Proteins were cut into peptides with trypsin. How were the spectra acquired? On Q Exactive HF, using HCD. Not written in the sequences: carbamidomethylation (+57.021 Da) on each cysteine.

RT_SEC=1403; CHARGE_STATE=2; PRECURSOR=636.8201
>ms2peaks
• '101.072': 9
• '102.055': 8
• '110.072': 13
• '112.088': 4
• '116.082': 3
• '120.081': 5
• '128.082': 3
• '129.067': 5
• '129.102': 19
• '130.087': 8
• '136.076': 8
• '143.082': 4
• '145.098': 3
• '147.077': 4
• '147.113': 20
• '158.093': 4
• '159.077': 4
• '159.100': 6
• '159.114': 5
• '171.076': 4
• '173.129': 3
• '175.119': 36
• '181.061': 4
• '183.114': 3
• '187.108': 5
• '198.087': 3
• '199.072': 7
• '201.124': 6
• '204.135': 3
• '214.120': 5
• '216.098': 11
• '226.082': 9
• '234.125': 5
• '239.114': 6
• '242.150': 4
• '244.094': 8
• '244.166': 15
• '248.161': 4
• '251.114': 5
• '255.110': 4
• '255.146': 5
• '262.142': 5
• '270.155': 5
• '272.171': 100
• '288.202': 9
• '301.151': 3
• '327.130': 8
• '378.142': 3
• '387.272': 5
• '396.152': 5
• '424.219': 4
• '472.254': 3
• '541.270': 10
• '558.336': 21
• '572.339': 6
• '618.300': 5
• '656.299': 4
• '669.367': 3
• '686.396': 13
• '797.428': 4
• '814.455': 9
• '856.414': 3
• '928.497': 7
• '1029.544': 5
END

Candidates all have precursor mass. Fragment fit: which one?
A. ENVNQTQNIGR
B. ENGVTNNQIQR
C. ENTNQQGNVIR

ENTNQQGNVIR (C). b and y ions matched to peaks: 3 for A, 3 for B and 9 for C.

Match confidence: 0.99
Marked peaks: 101.07: immonium Q | 102.06: a(1) | 112.09: immonium R-NH3 | 158.09: y(1)-NH3 | 175.12: y(1) | 216.10: a(2) | 226.08: b(2)-H2O | 244.09: b(2) | 288.20: y(2) | 327.13: b(3)-H2O | 387.27: y(3) | 558.34: y(5) | 669.37: y(6)-NH3 | 686.40: y(6) | 797.43: y(7)-NH3 | 814.46: y(7) | 928.50: y(8) | 1029.54: y(9)